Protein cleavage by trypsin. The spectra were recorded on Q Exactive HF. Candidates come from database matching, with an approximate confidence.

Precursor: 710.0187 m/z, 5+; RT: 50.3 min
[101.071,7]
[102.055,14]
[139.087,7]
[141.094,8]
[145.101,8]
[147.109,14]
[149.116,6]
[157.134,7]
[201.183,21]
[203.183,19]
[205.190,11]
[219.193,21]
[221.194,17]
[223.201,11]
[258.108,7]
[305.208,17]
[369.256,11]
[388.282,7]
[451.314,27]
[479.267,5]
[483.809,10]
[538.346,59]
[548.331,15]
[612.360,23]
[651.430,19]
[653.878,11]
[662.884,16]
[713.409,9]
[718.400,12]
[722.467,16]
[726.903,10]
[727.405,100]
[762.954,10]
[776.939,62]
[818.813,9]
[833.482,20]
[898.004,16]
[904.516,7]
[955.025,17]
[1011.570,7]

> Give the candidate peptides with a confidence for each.
(itraq8)-K(itraq8)TQEQTEVLENLK(itraq8)QELAISK(itraq8) (confident, 99%)

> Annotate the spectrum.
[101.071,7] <Q immonium>
[102.055,14] <E immonium>
[139.087,7] <?>
[141.094,8] <?>
[145.101,8] <?>
[147.109,14] <?>
[149.116,6] <?>
[157.134,7] <?>
[201.183,21] <?>
[203.183,19] <?>
[205.190,11] <?>
[219.193,21] <?>
[221.194,17] <?>
[223.201,11] <?>
[258.108,7] <internal QE>
[305.208,17] <tag ion>
[369.256,11] <b1^2+>
[388.282,7] <?>
[451.314,27] <y1>
[479.267,5] <?>
[483.809,10] <b3^2+>
[538.346,59] <y2>
[548.331,15] <b4^2+>
[612.360,23] <b5^2+>
[651.430,19] <y3>
[653.878,11] <b6-H2O^2+>
[662.884,16] <b6^2+>
[713.409,9] <?>
[718.400,12] <b7-H2O^2+>
[722.467,16] <y4>
[726.903,10] <?>
[727.405,100] <b7^2+>
[762.954,10] <?>
[776.939,62] <b8^2+>
[818.813,9] <b13^3+>
[833.482,20] <b9^2+>
[898.004,16] <b10^2+>
[904.516,7] <b15^3+>
[955.025,17] <b11^2+>
[1011.570,7] <b12^2+>

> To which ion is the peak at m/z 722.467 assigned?
The peak at m/z 722.467 comes from y4, that is, the last 4 residues (AISK), charge 1+.

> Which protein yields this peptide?
Huntingtin-interacting protein 1 (HIP1, A0A8C2S0Y4), residues 530 to 549.

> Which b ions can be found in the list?
b1, b3, b4, b5, b6, b7, b8, b9, b10, b11, b12, b13 and b15.